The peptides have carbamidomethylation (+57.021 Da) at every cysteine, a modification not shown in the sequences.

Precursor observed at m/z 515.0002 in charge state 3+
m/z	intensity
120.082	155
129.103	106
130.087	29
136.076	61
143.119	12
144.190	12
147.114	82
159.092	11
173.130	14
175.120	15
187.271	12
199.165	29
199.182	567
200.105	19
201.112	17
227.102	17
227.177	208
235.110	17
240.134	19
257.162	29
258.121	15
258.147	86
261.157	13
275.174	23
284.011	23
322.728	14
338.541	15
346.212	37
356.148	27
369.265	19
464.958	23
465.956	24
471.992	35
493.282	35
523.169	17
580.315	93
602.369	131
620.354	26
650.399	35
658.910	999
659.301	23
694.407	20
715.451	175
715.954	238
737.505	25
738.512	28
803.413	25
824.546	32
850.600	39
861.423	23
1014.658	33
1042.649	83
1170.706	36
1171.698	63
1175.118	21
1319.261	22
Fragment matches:
147.11 y1
275.17 y2
346.21 y3
493.28 y4
580.32 y5
602.37 y11^2+
658.91 y12^2+
715.45 y13^2+
227.18 b2
850.60 b8
129.10 y1-H2O
130.09 y1-NH3
257.16 y2-H2O
258.15 y2-NH3
650.40 y12-NH3^2+
199.18 a2
200.11 int AQ
235.11 int SF
369.27 int LVR
120.08 F immonium
715.95 y13^2+ isotope
Rank 1: LLLVRVGVISFAQK
Confidence in the match: 99%
Other possibilities: none found
PTMs: none
Elemental formula: C73H127N19O17
Explained intensity: 78%
Backbone bonds with an ion: 9 of 13

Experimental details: Sample origin: Homo sapiens. Proteins were subjected to digestion with trypsin. The spectra were recorded with HCD fragmentation.